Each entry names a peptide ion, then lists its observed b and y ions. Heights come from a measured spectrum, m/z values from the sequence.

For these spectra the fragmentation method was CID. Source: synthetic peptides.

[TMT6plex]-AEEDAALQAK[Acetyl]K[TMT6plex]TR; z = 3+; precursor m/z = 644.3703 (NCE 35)
276.1666	3 y2
301.2073	7 b1
317.2159	2 y3++
402.2687	7 y4++
430.2499	12 b2
437.7872	8 y5++
501.8165	9 y6++
558.3585	12 y7++
559.2925	13 b3
593.8771	9 y8++
629.3956	100 y9++
633.4245	9 y3
674.3195	75 b4
686.9091	11 y10++
745.3566	23 b5
751.4304	20 y11++
803.5300	8 y4
816.3937	70 b6
828.4720	18 b11++
874.5671	15 y5
878.9959	37 b12++
929.4777	16 b7
1002.6257	9 y6
1057.5364	6 b8
1115.7098	4 y7
1128.5735	3 b9
1186.7469	1 y8
1257.7841	1 y9
1298.6790	2 b10

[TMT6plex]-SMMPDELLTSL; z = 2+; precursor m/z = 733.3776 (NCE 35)
320.1816	27 y3
433.2657	13 y4
546.3497	13 y5
579.2832	40 b3
676.3360	20 b4
887.4720	40 y8
920.4055	27 b6
1033.4896	47 b7
1146.5736	100 b8
1247.6213	27 b9

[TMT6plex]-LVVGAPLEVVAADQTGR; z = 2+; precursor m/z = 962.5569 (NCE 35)
333.1881	1 y3
343.2543	30 b1
442.3227	44 b2
461.2467	24 y4
541.3911	34 b3
576.2736	4 y5
598.4125	47 b4
647.3107	5 y6
669.4497	55 b5
718.3478	10 y7
766.5024	1 b6
817.4163	10 y8
879.5865	5 b7
916.4847	16 y9
1008.6291	14 b8
1045.5272	7 y10
1107.6975	12 b9
1158.6113	3 y11
1206.7659	11 b10
1255.6641	100 y12
1277.8031	6 b11
1326.7012	14 y13
1348.8402	4 b12
1383.7227	58 y14
1463.8671	21 b13
1482.7911	39 y15
1581.8595	23 y16
1749.9949	1 b16

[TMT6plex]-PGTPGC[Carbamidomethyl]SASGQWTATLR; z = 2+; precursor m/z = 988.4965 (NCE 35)
384.2444	10 b2
389.2507	2 y3
460.2878	4 y4
485.2921	42 b3
561.3355	6 y5
639.3663	3 b5
746.3541	4 y14++
747.4148	6 y6
796.8779	2 y15++
799.3970	7 b6
825.3887	2 y16++
875.4734	4 y7
886.4290	7 b7
932.4948	28 y8
957.4661	37 b8
1019.5269	10 y9
1044.4982	7 b9
1090.5640	7 y10
1101.5197	4 b10
1177.5961	10 y11
1229.5782	14 b11
1337.6267	6 y12
1394.6481	8 y13
1415.6575	8 b12
1491.7009	100 y14
1516.7052	4 b13
1587.7423	4 b14
1592.7485	4 y15
1649.7700	6 y16
1688.7900	4 b15
1801.8740	9 b16

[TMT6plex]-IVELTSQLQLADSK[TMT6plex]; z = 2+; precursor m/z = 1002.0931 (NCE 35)
343.2543	21 b1
376.2757	23 y1
442.3227	20 b2
463.3078	100 y2
566.3322	1 y8++
571.3653	61 b3
578.3347	22 y3
649.3718	29 y4
684.4493	36 b4
762.4559	33 y5
785.4970	41 b5
830.9696	1 y13++
872.5291	26 b6
890.5145	29 y6
1113.6716	34 b8
1131.6571	17 y8
1218.6891	37 y9
1241.7302	27 b9
1319.7368	34 y10
1354.8143	19 b10
1425.8514	18 b11
1432.8209	24 y11
1540.8784	43 b12
1561.8635	17 y12
1627.9104	5 b13
1660.9319	17 y13

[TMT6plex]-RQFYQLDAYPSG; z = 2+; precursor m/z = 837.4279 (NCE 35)
260.1241	8 y3
423.1874	3 y4
533.3058	4 b6++
590.8193	100 b7++
626.3378	44 b8++
661.3983	2 b3
707.8694	72 b9++
756.3959	9 b10++
799.9119	8 b11++
824.4617	3 b4
952.5202	4 b5
1065.6042	4 b6
1180.6312	10 b7
1251.6683	10 b8
1414.7317	32 b9

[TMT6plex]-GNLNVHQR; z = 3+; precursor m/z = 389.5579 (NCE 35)
175.1190	14 y1
220.6219	33 y3++
270.1561	15 y4++
287.1917	3 b1
303.1775	38 y2
327.1775	9 y5++
401.2346	36 b2
432.7481	16 b6++
440.2365	100 y3
496.7774	13 b7++
514.3187	34 b3
539.3049	29 y4
628.3616	52 b4
653.3478	7 y5
727.4300	15 b5

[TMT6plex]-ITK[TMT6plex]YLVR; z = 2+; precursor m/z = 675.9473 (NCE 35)
274.1874	7 y2
343.2543	20 b1
387.2714	5 y3
444.3019	6 b2
454.3000	6 y5++
482.8152	21 b4++
504.8238	22 y6++
539.3572	73 b5++
550.3348	17 y4
588.8915	76 b6++
801.5599	14 b3
907.5927	12 y5
964.6232	14 b4
1008.6403	56 y6
1077.7073	26 b5
1176.7756	100 b6